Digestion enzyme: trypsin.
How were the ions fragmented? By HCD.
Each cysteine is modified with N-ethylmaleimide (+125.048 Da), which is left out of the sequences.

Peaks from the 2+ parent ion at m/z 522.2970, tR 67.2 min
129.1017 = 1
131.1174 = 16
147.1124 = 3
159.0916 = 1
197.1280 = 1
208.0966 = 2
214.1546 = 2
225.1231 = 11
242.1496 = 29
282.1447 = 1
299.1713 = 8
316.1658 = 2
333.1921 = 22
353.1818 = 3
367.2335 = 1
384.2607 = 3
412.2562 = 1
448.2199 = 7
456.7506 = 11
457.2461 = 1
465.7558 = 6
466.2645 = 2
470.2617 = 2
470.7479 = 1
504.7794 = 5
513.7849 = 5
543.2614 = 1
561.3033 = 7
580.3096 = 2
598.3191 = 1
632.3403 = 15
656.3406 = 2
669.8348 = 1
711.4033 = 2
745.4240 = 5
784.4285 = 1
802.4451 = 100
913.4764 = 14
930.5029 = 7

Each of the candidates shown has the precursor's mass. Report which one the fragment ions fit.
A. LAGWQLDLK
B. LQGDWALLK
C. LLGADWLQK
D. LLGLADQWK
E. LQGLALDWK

Answer: E, LQGLALDWK.

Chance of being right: 99%
Ion assignments: y1-H2O 129.1017 | y1 147.1124 | imm. W 159.0916 | a2 214.1546 | b2-NH3 225.1231 | b2 242.1496 | b3-NH3 282.1447 | b3 299.1713 | y2-NH3 316.1658 | y2 333.1921 | a4 384.2607 | b4 412.2562 | y3 448.2199 | y8-H2O²⁺ 456.7506 | y8-NH3²⁺ 457.2461 | y8²⁺ 465.7558 | b5-NH3 466.2645 | precursor-NH3²⁺ 513.7849 | y4 561.3033 | y5 632.3403 | b7 711.4033 | y6 745.4240 | y7-H2O 784.4285 | y7 802.4451 | y8-NH3 913.4764 | y8 930.5029